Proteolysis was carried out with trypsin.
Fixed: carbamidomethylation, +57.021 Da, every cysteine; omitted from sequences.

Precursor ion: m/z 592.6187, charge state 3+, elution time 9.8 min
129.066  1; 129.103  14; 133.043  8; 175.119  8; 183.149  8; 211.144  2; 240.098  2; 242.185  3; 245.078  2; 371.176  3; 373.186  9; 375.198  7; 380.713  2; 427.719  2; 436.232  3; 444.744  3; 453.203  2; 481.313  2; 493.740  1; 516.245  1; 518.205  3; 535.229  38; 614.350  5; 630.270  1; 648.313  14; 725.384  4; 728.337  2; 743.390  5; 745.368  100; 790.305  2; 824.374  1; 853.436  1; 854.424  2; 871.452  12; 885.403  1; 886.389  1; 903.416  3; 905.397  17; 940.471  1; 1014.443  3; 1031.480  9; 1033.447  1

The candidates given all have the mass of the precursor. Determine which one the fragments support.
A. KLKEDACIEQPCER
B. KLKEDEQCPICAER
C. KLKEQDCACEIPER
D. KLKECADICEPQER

B fits best.

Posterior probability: 0.99
Peak assignments:
immonium C(cam)	133.043
y1	175.119
int(PI-CO)	183.149
int(PI)	211.144
b2	242.185
int(ED)	245.078
int(CPI)	371.176
y6++	373.186
y3	375.198
b7-NH3++	427.719
b7++	436.232
y7++	453.203
b4-H2O	481.313
b8++	516.245
y4-NH3	518.205
y4	535.229
b5	614.350
y5	648.313
b6-H2O	725.384
y6-NH3	728.337
b6	743.390
y6	745.368
y13++	824.374
b7-H2O	853.436
b7-NH3	854.424
b7	871.452
y7	905.397
b8	1031.480
y8	1033.447